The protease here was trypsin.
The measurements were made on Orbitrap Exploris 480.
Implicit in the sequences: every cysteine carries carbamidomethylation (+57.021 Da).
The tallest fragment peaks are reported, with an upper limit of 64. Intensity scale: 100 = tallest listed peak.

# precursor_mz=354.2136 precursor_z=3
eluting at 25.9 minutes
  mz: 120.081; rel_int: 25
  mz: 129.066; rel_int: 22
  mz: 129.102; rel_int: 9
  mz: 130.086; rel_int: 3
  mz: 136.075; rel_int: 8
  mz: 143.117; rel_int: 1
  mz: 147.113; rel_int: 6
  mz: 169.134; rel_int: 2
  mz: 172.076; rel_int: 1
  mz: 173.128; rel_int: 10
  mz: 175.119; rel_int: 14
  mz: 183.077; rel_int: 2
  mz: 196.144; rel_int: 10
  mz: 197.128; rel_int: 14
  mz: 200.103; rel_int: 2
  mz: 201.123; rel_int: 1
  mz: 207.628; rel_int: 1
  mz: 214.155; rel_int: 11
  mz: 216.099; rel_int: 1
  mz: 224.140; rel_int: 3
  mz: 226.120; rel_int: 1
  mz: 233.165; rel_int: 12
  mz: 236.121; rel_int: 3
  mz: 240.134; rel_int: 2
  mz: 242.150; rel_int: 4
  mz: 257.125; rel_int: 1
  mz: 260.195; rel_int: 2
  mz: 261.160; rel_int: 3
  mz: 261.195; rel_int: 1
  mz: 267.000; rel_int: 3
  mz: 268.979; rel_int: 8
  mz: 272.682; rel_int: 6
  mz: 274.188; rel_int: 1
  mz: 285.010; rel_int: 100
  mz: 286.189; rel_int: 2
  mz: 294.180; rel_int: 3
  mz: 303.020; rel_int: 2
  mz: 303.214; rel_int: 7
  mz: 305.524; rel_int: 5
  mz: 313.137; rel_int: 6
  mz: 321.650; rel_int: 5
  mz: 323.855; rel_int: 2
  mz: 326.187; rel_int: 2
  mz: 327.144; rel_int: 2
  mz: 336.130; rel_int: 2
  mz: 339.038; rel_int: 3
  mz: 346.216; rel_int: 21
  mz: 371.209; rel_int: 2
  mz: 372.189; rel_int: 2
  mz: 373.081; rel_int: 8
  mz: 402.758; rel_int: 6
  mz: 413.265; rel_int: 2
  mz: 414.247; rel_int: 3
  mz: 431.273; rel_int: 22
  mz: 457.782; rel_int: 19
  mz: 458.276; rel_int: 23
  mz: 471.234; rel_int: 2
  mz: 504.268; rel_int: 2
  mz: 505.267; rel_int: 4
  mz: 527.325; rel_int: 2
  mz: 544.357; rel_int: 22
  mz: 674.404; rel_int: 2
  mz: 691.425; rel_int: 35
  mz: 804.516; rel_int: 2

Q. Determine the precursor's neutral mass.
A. Taking the proton mass 1.00728 off the m/z and then multiplying by 3 gives 1059.619 Da.

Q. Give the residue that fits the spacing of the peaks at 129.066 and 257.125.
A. The residue matching the gap of 128.059 is glutamine (Q), residue mass 128.059.

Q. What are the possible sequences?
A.
1) GAQIFIQKR, 99%

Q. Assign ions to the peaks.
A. 175.119 (y1 +R) | 303.214 (y2 +K) | 431.273 (y3 +Q) | 544.357 (y4 +I) | 272.682 (y4^2) | 691.425 (y5 +F) | 346.216 (y5^2) | 804.516 (y6 +I) | 402.758 (y6^2) | 129.066 (b2 +GA) | 257.125 (b3 +Q) | 286.189 (y2-NH3) | 413.265 (y3-H2O) | 414.247 (y3-NH3) | 207.628 (y3-NH3^2) | 527.325 (y4-NH3) | 674.404 (y5-NH3) | 458.276 (y7-NH3^2) | 200.103 (int. AQ) | 214.155 (int. QI-CO) | 233.165 (int. IF-CO) | 242.150 (int. QI) | 261.160 (int. IF) | 120.081 (Imm-F)

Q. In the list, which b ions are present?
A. b2 and b3.

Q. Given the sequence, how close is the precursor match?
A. Compared with the calculated m/z (354.2136), the error amounts to +0.1 ppm.